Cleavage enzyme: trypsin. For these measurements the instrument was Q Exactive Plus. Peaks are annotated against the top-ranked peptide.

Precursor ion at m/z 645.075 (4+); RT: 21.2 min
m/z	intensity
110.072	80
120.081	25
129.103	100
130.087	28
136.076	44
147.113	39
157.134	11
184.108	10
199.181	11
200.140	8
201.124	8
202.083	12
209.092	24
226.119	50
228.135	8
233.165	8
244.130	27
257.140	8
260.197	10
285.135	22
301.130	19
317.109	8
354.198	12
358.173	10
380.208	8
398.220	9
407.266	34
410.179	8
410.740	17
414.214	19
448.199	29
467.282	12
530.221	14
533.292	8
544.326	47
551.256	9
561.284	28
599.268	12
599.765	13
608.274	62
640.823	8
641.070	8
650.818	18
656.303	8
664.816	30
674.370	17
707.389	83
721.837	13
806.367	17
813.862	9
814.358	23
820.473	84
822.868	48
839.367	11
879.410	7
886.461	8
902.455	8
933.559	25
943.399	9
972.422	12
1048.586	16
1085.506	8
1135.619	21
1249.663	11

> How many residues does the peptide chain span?
A total of 22 residues.

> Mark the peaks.
y1	147.113
y2	260.197
y3	407.266
y4	544.326
y5	707.389
y5(2+)	354.198
y6	820.473
y6(2+)	410.740
y7	933.559
y7(2+)	467.282
y8	1048.586
y9	1135.619
y10	1249.663
y15(2+)	886.461
b2	244.130
b3	358.173
b5	530.221
b7	806.367
b10(2+)	551.256
b11(2+)	608.274
b12(2+)	664.816
b13(2+)	721.837
b15(2+)	822.868
b16(2+)	879.410
y1-H2O	129.103
y1-NH3	130.087
b2-H2O	226.119
b11-H2O(2+)	599.268
b11-NH3(2+)	599.765
b12-NH3(2+)	656.303
b15-H2O(2+)	813.862
b15-NH3(2+)	814.358
prec-NH3(4+)	640.823
int NI-CO	200.140
int NS	202.083
int NI	228.135
int HF-CO	257.140
int HF	285.135
int YH	301.130
int NSD	317.109
int HFI	398.220
int HGTN	410.179
int YIH	414.214
int YHF	448.199
int LYHF	561.284
imm. H	110.072
imm. F	120.081
imm. Y	136.076
prec-NH3(4+) isotope	641.070

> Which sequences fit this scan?
DKNGDYIHGTNINSDILYHFIK
Estimated confidence: 99%

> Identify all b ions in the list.
b2, b3, b5, b7, b10, b11, b12, b13, b15 and b16.

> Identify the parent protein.
Osmiophilic body protein G377 (PF3D7_1250100, Q8I4T3), residues 2868 to 2889.

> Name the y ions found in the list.
y1, y2, y3, y4, y5, y6, y7, y8, y9, y10 and y15.